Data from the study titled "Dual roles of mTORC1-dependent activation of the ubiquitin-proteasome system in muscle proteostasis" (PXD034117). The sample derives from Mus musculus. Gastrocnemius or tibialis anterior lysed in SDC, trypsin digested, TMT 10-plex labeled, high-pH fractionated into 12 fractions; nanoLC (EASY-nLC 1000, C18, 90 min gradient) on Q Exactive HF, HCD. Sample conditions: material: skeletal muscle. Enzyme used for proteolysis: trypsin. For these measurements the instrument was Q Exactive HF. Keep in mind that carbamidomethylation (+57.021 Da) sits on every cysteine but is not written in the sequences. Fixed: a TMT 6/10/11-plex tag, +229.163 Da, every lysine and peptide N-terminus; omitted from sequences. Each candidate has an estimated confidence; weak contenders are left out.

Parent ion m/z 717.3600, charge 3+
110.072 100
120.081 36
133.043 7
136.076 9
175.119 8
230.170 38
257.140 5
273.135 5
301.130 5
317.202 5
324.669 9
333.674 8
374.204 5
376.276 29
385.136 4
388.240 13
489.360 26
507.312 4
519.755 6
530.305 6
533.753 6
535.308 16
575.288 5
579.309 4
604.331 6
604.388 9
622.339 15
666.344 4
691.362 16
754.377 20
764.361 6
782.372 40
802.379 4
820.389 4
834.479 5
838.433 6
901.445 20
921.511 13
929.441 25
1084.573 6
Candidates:
1. SAFSCFHYSTEDIK 0.99
Formula: C91[13C]8H146N20[15N]2O29S
Theoretical neutral mass: 2149.0556 Da
Precursor mass error: +1.2 ppm
Explained intensity: 83%
Bonds covered: 12 of 13
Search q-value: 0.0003
From protein: Mitochondrial intermembrane space import and assembly protein 40 (Chchd4, Q8VEA4)
Neutral mass: 2149.058 Da
Peak assignments: 376.276 y1, 489.360 y2, 604.388 y3, 834.479 y5, 921.511 y6, 1084.573 y7, 317.202 b1, 388.240 b2, 535.308 b3, 622.339 b4, 782.372 b5, 929.441 b6, 533.753 b7^2+, 604.331 b4-H2O, 764.361 b5-H2O, 507.312 a3, 754.377 a5, 901.445 a6, 273.135 internal-HY-CO, 301.130 internal-HY, 110.072 imm. H, 120.081 imm. F, 133.043 imm. C(cam), 136.076 imm. Y, 230.170 whole tag